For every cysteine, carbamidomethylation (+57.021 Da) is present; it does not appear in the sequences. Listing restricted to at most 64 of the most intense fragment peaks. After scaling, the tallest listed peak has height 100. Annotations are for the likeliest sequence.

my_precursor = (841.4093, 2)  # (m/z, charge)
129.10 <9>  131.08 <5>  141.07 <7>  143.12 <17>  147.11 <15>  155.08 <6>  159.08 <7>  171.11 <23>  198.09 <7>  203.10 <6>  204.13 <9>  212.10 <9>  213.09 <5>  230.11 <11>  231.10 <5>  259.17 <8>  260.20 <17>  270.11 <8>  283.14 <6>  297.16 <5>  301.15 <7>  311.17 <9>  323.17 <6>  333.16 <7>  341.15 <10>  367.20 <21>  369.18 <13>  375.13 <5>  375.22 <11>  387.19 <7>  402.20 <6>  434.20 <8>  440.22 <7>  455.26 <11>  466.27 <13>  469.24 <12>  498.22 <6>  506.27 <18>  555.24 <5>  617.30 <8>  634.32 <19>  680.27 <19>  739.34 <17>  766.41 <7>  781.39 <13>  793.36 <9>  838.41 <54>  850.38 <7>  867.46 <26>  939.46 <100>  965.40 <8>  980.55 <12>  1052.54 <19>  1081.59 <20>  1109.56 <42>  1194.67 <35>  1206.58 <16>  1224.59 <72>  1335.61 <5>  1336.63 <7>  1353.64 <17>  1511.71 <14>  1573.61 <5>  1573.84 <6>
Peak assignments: 129.10 -> y1-H2O, 131.08 -> GT-CO internal, 141.07 -> GT-H2O internal, 143.12 -> a2, 147.11 -> y1, 159.08 -> GT internal, 171.11 -> b2, 203.10 -> TE-CO internal, 212.10 -> AGT-H2O internal, 213.09 -> TE-H2O internal, 230.11 -> AGT internal, 231.10 -> TE internal, 260.20 -> y2, 311.17 -> b4-H2O, 333.16 -> GFQ internal, 375.13 -> QMD internal, 375.22 -> y3, 387.19 -> N(+0.98)GIT internal, 434.20 -> TGFQ internal, 440.22 -> b5-H2O, 506.27 -> y4, 555.24 -> b6-H2O, 617.30 -> y5-NH3, 634.32 -> y5, 781.39 -> y6, 838.41 -> y7, 939.46 -> y8, 1052.54 -> y9, 1109.56 -> y10, 1206.58 -> y11-H2O, 1224.59 -> y11, 1335.61 -> y12-H2O, 1336.63 -> y12-H2O isotope, 1353.64 -> y12, 1511.71 -> y14
Proposed sequence: VAGTEN(+0.98)GITGFQMDIK
Certainty: confident
Close rivals: n/a
Calculated monoisotopic mass: 1680.8029 Da
Error: +0.7 ppm
Share of listed intensity explained: 65%
Observed mass: 1680.804 Da
Residues the ladder does not order: V1-A2, G3-T4

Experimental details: Sample details: organism: Treponema phagedenis; material: cell pellet. The sample was digested using trypsin. The experiment used Q Exactive as its mass spectrometer.